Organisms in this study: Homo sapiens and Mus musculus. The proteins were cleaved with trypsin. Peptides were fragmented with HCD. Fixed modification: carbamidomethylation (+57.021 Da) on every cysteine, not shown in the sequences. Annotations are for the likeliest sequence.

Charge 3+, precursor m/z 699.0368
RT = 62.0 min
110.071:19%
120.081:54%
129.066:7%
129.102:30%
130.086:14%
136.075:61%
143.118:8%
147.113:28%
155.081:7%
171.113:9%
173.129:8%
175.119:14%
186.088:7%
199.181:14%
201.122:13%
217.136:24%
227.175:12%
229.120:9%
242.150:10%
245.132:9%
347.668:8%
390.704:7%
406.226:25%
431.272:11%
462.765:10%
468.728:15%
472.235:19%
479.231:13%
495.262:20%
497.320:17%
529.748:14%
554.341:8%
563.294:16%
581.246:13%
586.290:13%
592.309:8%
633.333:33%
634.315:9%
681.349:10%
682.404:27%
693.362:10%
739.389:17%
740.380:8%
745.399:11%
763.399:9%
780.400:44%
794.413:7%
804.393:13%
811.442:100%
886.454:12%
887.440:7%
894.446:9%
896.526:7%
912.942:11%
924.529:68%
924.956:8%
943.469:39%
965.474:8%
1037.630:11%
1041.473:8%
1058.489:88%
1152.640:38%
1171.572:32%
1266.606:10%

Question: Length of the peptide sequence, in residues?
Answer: 17 residues in total.

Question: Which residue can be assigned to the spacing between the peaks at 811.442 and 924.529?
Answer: Measured gap 113.087 versus residue mass 113.084: a match to leucine or isoleucine (L/I).

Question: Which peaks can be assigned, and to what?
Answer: 811.442 [b7]; 1058.489 [y8]; 924.529 [b8]; 136.075 [imm(Y)]; 120.081 [imm(F)]; 780.400 [y6]; 943.469 [y7]; 1152.640 [b10]; 633.333 [y5]; 1171.572 [y9]; 129.102 [y1-H2O]; 147.113 [y1]; 682.404 [b6]; 406.226 [b7^2+]; 472.235 [y7^2+]; 497.320 [b4]; 130.086 [y1-NH3]; 529.748 [y8^2+]; 199.181 [int. LI-CO]; 201.122 [int. ID-CO]; 586.290 [y9^2+]; 227.175 [int. LI]; 431.272 [y3]; 693.362 [precursor-NH3^3+]; 462.765 [b8^2+]; 242.150 [int. LQ]; 634.315 [y10-NH3^2+]; 229.120 [int. ID]; 1041.473 [y8-NH3]; 554.341 [b5]; 794.413 [b7-NH3]; 896.526 [a8]; 390.704 [y6^2+]; 186.088 [int. GQ]

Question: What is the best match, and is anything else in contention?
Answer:
- RLQVGQELIDYFSDRQK, 0.99

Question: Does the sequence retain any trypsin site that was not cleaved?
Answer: Yes, 2; the enzyme did not cut after R1 and R15.

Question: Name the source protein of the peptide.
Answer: CLIP-associating protein 1 (Clasp1, Q80TV8, Mus musculus), residues 20 to 36.

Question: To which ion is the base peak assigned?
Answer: The ion at m/z 811.442 is b7, corresponding to the first 7 residues (RLQVGQE), charge 1+.